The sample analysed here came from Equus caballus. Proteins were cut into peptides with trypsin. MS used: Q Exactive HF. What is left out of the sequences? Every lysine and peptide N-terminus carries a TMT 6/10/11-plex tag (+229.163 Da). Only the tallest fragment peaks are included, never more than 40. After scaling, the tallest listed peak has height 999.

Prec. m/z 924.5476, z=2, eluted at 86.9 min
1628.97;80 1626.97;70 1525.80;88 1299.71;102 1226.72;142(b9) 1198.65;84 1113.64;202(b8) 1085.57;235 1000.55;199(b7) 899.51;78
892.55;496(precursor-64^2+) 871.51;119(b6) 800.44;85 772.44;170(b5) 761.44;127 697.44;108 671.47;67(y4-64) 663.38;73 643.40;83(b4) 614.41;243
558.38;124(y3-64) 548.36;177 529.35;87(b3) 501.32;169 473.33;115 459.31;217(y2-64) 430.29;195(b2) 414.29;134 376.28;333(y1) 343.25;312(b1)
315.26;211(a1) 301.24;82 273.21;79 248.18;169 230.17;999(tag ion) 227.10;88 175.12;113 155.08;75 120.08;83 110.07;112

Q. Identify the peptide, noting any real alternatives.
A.
  ISVNEVELLVM(+15.99)K (near certain)
Looks chimeric with: TGILM(+15.99)LNM(+15.99)GGPETLGEVHDFLLR (3+), giving y1 175.12, b3 501.32, y4 548.36, b4 614.41, y5 663.38, b5 761.44, y6 800.44, y7 899.51, y9 1085.57, y10 1198.65, y11 1299.71, y13 1525.80